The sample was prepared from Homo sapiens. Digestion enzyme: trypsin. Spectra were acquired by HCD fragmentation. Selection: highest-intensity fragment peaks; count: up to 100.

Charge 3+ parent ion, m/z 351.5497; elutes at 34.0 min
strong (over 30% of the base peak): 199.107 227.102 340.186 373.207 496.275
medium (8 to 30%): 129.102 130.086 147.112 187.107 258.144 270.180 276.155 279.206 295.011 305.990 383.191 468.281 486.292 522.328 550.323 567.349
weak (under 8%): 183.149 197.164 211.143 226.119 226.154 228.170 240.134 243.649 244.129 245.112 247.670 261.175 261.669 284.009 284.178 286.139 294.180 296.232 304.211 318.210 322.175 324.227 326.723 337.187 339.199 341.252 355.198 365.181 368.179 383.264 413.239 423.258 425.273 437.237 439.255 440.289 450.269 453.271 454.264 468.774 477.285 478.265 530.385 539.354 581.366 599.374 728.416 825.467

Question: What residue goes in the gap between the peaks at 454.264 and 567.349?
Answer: That is a gap of 113.085, so it matches leucine or isoleucine (L/I) (residue mass 113.084).

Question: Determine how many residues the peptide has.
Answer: 9 amino acid residues.

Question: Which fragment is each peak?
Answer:
129.102  y1-H2O
130.086  y1-NH3
147.112  y1
187.107  y3 2+
199.107  PE-CO internal
211.143  b2-NH3
226.154  KP internal
227.102  PE internal
228.170  b2
243.649  y4 2+
258.144  y2-H2O
276.155  y2
284.178  b5 2+
322.175  PEL-H2O internal
324.227  LLP internal
340.186  PEL internal
355.198  y3-H2O
373.207  y3
413.239  y7 2+
437.237  b4-NH3
453.271  PELL internal
454.264  b4
468.281  y4-H2O
468.774  y8-NH3 2+
477.285  y8 2+
486.292  y4
539.354  a5
550.323  b5-NH3
567.349  b5
581.366  y5-H2O
599.374  y5
728.416  y6
825.467  y7

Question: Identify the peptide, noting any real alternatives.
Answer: VKPELLPEK
Match probability: 0.99
Not ruled out: -

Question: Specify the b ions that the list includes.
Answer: b2, b4 and b5.

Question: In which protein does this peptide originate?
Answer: Ephexin-1 (NGEF, Q8N5V2), residues 30 to 38.